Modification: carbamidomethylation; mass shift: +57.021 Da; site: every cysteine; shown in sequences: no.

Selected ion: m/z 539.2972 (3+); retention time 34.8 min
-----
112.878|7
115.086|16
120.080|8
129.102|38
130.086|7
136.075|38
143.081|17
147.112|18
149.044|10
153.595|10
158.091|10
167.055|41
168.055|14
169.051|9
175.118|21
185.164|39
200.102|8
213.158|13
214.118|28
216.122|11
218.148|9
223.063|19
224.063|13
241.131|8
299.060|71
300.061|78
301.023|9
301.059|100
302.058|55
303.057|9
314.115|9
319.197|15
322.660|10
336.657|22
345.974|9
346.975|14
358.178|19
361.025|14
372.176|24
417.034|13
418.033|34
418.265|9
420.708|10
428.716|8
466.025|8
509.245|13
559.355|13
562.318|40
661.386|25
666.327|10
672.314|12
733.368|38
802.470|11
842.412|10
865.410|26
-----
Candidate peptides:
1. AGKDHYAVLVGSVTAK 99%
Modifications: none
Elemental formula: C72H118N20O22
Calculated mass: 1614.8730 Da
Bonds covered: 10 of 15
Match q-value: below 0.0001
Measured neutral mass: 1614.870 Da
Order not shown by the fragments: A1-H5, G11-S12
Annotated peaks: 120.080: b3-H2O^2 | 129.102: y1-H2O | 130.086: y1-NH3 | 136.075: immonium Y | 147.112: y1 | 218.148: y2 | 319.197: y3 | 336.657: b6^2 | 372.176: b7^2 | 418.265: y4 | 509.245: b5 | 562.318: y6 | 661.386: y7 | 672.314: b6 | 842.412: b8

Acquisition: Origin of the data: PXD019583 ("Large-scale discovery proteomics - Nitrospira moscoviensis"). Sample organism: Nitrospira moscoviensis. Conditions of this sample: run type: fraction series; strain: M-1; genome: NZ_CP011801.1; material: cells; medium: NOB mineral salts medium with nitrite; setting: membrane bioreactor, steady state; extract: soluble protein fraction, high pH reversed-phase fractionated; fraction: high pH fraction 8. Proteolysis was carried out with trypsin. Which instrument? Q Exactive.